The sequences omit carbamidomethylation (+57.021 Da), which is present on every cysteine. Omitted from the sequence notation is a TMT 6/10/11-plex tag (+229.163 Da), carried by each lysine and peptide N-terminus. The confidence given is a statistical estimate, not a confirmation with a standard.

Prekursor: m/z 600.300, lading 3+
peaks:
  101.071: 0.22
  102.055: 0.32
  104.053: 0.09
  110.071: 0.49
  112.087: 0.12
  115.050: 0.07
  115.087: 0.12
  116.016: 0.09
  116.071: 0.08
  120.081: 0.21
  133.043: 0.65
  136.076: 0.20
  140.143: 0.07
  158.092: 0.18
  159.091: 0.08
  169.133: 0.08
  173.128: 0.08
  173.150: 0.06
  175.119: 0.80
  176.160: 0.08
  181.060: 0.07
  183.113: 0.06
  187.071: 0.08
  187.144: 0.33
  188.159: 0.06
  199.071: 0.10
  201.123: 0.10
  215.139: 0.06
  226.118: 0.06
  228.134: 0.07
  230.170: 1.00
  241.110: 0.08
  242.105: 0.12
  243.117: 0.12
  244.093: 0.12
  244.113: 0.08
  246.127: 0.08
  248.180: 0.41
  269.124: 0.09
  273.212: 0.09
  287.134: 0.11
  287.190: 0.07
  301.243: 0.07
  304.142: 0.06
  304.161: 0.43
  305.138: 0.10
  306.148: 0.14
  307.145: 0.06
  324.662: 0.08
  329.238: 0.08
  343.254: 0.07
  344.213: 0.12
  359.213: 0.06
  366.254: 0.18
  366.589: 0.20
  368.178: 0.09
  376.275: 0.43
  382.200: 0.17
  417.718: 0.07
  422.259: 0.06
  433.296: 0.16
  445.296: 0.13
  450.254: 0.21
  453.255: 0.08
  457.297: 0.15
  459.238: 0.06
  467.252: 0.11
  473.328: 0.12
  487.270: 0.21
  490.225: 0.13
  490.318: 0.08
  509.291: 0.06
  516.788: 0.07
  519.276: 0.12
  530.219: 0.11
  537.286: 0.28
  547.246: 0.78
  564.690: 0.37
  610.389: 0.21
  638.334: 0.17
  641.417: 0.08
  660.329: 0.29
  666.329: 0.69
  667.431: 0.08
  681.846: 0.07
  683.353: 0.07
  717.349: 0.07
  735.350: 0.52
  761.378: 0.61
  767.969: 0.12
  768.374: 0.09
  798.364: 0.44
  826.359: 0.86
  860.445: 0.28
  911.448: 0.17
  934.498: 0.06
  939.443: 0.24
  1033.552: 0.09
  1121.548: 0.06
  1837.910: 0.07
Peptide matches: {"GYSECIVTIGGEER": 0.99}
Modified residues: only the fixed ones | Chemical formula: C73[13C]4H124N19[15N]O27S | Monoisotopic mass: 1797.8770 Da | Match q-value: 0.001 | Organism: Mus musculus | Observed mass: 1797.878 Da
Matched peaks:
ion	m/z
y1	175.12
y2	304.16
y4	490.23
y5	547.25
y6	660.33
y7	761.38
y8	860.45
y9^2	487.27
b1	287.19
b2	450.25
b3	537.29
b4	666.33
b5	826.36
b6	939.44
y1-NH3	158.09
y2-NH3	287.13
y5-NH3	530.22
b3-H2O	519.28
b8-H2O	1121.55
a2	422.26
a3	509.29
a4	638.33
a5	798.36
a6	911.45
internal IGG	228.13
internal GGE	244.09
Imm-E	102.06
Imm-R-NH3	112.09
Imm-C(cam)	133.04
Imm-Y	136.08
cleaved tag	230.17

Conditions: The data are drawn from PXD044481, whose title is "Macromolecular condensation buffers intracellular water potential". In terms of species, the sample is from Mus musculus. Recorded for this sample: material: primary lung fibroblasts; tmt channels: control, hypoosmotic, hyperosmotic, low temperature, high temperature (duplicates) mixed in one run. Proteins were proteolysed with trypsin. Spectra were recorded on Q Exactive using HCD fragmentation.